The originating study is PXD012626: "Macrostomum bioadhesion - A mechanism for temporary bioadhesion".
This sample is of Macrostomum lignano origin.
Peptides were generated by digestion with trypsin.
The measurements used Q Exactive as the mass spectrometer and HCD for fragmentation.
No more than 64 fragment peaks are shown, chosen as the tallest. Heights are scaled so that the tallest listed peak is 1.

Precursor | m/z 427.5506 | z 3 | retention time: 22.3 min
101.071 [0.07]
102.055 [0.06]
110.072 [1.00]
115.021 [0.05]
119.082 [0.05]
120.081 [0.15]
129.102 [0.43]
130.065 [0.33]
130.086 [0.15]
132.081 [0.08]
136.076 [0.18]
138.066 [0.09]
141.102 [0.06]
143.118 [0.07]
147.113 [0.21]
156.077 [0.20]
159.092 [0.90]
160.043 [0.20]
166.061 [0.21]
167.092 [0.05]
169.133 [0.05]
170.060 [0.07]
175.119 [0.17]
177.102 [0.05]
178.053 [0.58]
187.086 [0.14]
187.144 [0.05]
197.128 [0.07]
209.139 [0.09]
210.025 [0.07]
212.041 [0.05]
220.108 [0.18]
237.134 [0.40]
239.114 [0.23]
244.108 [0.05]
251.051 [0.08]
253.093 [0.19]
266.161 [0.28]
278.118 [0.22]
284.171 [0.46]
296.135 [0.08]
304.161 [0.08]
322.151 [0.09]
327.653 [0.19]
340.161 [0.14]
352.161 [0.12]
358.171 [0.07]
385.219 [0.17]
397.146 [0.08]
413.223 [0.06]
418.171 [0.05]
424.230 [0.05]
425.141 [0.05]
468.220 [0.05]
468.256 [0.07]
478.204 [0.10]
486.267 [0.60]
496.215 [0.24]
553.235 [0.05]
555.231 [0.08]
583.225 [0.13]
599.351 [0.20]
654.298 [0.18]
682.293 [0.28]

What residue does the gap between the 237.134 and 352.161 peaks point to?
Between the peaks lies a gap of 115.027, matching aspartate (D), for which the residue mass is 115.027.

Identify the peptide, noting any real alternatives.
1. VHDSGWITTHK (near certain, 99%)

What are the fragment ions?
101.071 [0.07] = ?
102.055 [0.06] = ?
110.072 [1.00] = H immonium
115.021 [0.05] = ?
119.082 [0.05] = ?
120.081 [0.15] = ?
129.102 [0.43] = y1-18
130.065 [0.33] = ?
130.086 [0.15] = y1-17
132.081 [0.08] = ?
136.076 [0.18] = ?
138.066 [0.09] = ?
141.102 [0.06] = ?
143.118 [0.07] = ?
147.113 [0.21] = y1
156.077 [0.20] = ?
159.092 [0.90] = W immonium
160.043 [0.20] = ?
166.061 [0.21] = ?
167.092 [0.05] = ?
169.133 [0.05] = ?
170.060 [0.07] = ?
175.119 [0.17] = ?
177.102 [0.05] = ?
178.053 [0.58] = ?
187.086 [0.14] = ?
187.144 [0.05] = ?
197.128 [0.07] = ?
209.139 [0.09] = a2
210.025 [0.07] = ?
212.041 [0.05] = ?
220.108 [0.18] = ?
237.134 [0.40] = b2
239.114 [0.23] = internal-TH
244.108 [0.05] = internal-GW
251.051 [0.08] = ?
253.093 [0.19] = internal-HD
266.161 [0.28] = y2-18
278.118 [0.22] = ?
284.171 [0.46] = y2
296.135 [0.08] = ?
304.161 [0.08] = ?
322.151 [0.09] = internal-TTH-18
327.653 [0.19] = ?
340.161 [0.14] = internal-TTH
352.161 [0.12] = b3
358.171 [0.07] = ?
385.219 [0.17] = y3
397.146 [0.08] = internal-HDSG
413.223 [0.06] = ?
418.171 [0.05] = ?
424.230 [0.05] = ?
425.141 [0.05] = ?
468.220 [0.05] = a5
468.256 [0.07] = y4-18
478.204 [0.10] = b5-18
486.267 [0.60] = y4
496.215 [0.24] = b5
553.235 [0.05] = ?
555.231 [0.08] = ?
583.225 [0.13] = ?
599.351 [0.20] = y5
654.298 [0.18] = a6
682.293 [0.28] = b6

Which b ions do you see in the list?
b2, b3, b5 and b6.